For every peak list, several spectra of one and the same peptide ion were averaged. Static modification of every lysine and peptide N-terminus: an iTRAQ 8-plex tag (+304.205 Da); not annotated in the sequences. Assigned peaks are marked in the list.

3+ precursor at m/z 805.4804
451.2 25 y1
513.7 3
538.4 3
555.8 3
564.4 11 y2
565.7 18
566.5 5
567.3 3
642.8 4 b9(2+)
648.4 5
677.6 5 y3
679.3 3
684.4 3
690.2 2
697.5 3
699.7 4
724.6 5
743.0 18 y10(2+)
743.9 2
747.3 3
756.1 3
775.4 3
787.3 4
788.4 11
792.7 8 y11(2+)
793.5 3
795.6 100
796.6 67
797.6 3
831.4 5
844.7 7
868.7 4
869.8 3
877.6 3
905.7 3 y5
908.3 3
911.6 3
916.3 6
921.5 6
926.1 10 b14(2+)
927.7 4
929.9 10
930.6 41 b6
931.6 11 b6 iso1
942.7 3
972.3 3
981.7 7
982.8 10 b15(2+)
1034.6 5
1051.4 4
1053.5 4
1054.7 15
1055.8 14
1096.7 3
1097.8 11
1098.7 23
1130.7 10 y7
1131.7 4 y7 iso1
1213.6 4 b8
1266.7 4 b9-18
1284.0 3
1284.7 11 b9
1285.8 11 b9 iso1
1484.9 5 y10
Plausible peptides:
- EQGIVVPWAPQVELLK [99%]
Mods: only the fixed ones
Elemental formula: C99[13C]14H184N26[15N]2O29
Monoisotopic mass: 2413.4194 Da
Bond coverage: 8 of 15
Residues whose order the peaks leave open: E1-V5, P7-W8, P10-Q11, V12-E13

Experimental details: Taxonomy: Arabidopsis thaliana. Fragmentation method: CID. The fragment scans are low resolution (about ±0.5 m/z).